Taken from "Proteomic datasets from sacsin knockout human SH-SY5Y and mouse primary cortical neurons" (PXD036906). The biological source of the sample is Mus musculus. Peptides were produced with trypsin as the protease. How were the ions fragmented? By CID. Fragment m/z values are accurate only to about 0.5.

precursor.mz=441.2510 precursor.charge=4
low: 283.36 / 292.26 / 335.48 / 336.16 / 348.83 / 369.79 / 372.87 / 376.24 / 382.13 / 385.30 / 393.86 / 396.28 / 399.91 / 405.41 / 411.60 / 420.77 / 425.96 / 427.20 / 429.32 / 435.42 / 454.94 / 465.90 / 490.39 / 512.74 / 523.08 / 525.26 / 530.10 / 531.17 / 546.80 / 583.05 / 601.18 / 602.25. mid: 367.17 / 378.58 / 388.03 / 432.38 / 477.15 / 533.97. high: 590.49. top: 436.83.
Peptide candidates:
1) (+229.16)-HSELINTHAELLR [very high]
PTMs: a TMT 6/10/11-plex tag on the N-terminus | Elemental formula: C74[13C]4H129N22[15N]O23 | Bonds covered: 5 of 12 | Protein match: Huntingtin-interacting protein 1-related protein (Hip1r, Q9JKY5) | Taxon: Mus musculus | Neutral mass: 1760.975 Da
Peak identities:
| m/z | ion |
|---|---|
| 601.18 | y5 |
| 477.15 | y8^2+ |
| 533.97 | y9^2+ |
| 590.49 | y10^2+ |
| 367.17 | b1 |
| 292.26 | b3^2+ |
| 388.03 | b8^3+ or y10-18^3+ |
| 602.25 | y5 isotope |